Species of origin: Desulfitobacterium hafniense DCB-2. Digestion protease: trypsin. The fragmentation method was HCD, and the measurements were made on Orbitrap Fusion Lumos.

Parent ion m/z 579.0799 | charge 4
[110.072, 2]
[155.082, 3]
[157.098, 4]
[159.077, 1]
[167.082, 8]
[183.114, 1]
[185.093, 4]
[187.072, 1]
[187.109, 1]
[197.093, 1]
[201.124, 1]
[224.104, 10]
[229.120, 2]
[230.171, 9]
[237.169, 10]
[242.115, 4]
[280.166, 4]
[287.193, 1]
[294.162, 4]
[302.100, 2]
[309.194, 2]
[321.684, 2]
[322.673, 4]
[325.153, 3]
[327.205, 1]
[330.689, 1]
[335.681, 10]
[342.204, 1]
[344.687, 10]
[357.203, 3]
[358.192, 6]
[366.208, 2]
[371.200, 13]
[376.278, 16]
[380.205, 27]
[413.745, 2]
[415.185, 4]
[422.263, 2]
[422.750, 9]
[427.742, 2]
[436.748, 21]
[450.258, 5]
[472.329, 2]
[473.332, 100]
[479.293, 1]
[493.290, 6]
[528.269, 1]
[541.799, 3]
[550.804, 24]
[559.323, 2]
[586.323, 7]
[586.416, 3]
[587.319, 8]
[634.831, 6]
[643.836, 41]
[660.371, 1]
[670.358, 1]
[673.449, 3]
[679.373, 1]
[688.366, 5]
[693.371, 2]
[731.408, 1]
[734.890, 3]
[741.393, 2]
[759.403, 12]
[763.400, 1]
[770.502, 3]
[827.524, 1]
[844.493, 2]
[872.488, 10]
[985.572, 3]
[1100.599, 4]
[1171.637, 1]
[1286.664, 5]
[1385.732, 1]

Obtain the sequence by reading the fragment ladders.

Taking the precursor at m/z 579.0799 with its charge of 4+, we get a neutral mass of 2312.290 Da.

y ladder, read from the C-terminal end, beginning with water plus a proton (19.018):
y1 376.278: +357.260 = K(+229.16)
y2 473.332: +97.054 = P
y3 586.416: +113.084 = L/I
y4 673.449: +87.033 = S
y5 770.502: +97.053 = P
y6 827.524: +57.022 = G
Step from the last y ion to MH+: 1485.77 = a gap (residues unknown)

Reading the b ions from the N-terminus, with a proton (1.007) as the start:
b1 287.193: +286.186 = G with the terminal +229.16
b2 450.258: +163.065 = Y
b3 587.319: +137.061 = H
b4 688.366: +101.047 = T
b5 759.403: +71.037 = A
b6 872.488: +113.085 = L/I
b7 985.572: +113.084 = L/I
b8 1100.599: +115.027 = D
b9 1171.637: +71.038 = A
b10 1286.664: +115.027 = D
b11 1385.732: +99.068 = V

From b 1385.732, y 827.524 and the neutral mass: 101.05 = T

Matched peptide: [TMT6plex]-GYHTAILDADVTGPSIPK[TMT6plex]. Calculated mass: 2312.278 Da. The ladders do not distinguish L from I.

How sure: 0.99
Interpreted peaks: y2 473.33; b10++ 643.84; b5++ 380.21; b8++ 550.80; b6++ 436.75; y1 376.28; b5-H2O++ 371.20; b5 759.40; b4++ 344.69; b6 872.49; b4-H2O++ 335.68; y2++ 237.17; int(GPS-H2O) 224.10; whole tag 230.17; b3 587.32; int(PS-H2O) 167.08; b9++ 586.32; b7++ 493.29; b10-H2O++ 634.83; b4 688.37; b10 1286.66; b2 450.26; int(PS) 185.09; int(LDAD) 415.19; b3++ 294.16; b8 1100.60; int(PS-CO) 157.10; int(GPS) 242.12; y5 770.50; b8-H2O++ 541.80; b7 985.57; y4 673.45; y3 586.42; int(GP) 155.08; b12-H2O++ 734.89; b6-H2O++ 427.74; int(LD) 229.12; a2 422.26; a3 559.32; b11++ 693.37; int(DAD) 302.10; imm(H) 110.07; b5-H2O 741.39; a6 844.49; y6 827.52; a5 731.41; int(VT) 201.12; int(TG) 159.08; int(VT-H2O) 183.11; b1 287.19; b9 1171.64; b13-H2O++ 763.40; int(DA) 187.07; a4 660.37; int(ILD) 342.20; b11 1385.73; b4-H2O 670.36